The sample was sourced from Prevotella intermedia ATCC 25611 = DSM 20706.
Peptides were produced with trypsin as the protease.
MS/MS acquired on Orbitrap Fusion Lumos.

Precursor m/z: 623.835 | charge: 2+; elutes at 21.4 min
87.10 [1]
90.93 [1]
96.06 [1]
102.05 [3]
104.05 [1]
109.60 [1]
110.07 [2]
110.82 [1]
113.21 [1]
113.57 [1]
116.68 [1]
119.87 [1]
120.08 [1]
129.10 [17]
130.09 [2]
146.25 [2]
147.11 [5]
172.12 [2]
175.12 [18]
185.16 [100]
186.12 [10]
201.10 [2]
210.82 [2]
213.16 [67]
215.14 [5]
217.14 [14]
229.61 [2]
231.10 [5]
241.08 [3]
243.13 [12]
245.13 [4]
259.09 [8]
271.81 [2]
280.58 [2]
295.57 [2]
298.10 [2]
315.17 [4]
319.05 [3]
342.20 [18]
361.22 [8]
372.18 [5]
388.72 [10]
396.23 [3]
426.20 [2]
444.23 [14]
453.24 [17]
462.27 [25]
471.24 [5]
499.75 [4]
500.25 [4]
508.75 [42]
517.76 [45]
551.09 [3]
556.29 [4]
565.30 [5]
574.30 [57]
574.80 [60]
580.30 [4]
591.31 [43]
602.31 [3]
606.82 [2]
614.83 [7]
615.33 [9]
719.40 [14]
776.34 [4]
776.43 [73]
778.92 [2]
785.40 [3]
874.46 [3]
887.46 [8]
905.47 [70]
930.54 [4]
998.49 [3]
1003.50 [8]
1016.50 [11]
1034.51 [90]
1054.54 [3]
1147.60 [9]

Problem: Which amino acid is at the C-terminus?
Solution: R, arginine.

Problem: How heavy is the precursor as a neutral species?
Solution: Multiplying (m/z − 1.00728) by 2 gives a neutral mass of 1245.655 Da.

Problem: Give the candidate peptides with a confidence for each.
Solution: VLQ[+0.9840]EGKETSVR
ID confidence: 99%

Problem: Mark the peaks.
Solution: 102.05 imm(E); 175.12 y1; 185.16 a2; 186.12 int GK; 213.16 b2; 215.14 int LQ[+0.9840]-CO; 231.10 int ET; 241.08 int Q[+0.9840]E-H2O; 243.13 int LQ[+0.9840]; 259.09 int Q[+0.9840]E; 315.17 int EGK; 342.20 b3; 361.22 y3; 372.18 int LQ[+0.9840]E; 388.72 y7²⁺; 444.23 y8-H2O²⁺; 453.24 y8²⁺; 462.27 y4; 471.24 b4; 508.75 y9-H2O²⁺; 517.76 y9²⁺; 565.30 y10-H2O²⁺; 574.30 y10²⁺; 574.80 y10²⁺ iso1; 591.31 y5; 614.83 parent-H2O²⁺; 615.33 parent-H2O²⁺ iso1; 719.40 y6; 776.43 y7; 785.40 b7; 887.46 y8-H2O; 905.47 y8; 1016.50 y9-H2O; 1034.51 y9; 1054.54 b10-H2O; 1147.60 y10

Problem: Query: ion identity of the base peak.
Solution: That's a2 at m/z 185.16, in other words the first 2 residues (VL), charge 1+, minus CO.

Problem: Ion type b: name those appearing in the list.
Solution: b2, b3, b4 and b7.

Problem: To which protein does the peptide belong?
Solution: UPF0145 protein CLI71_01570 (CLI71_01570, A0A0S3UK90), residues 53 to 63 (shared; other genes: 2).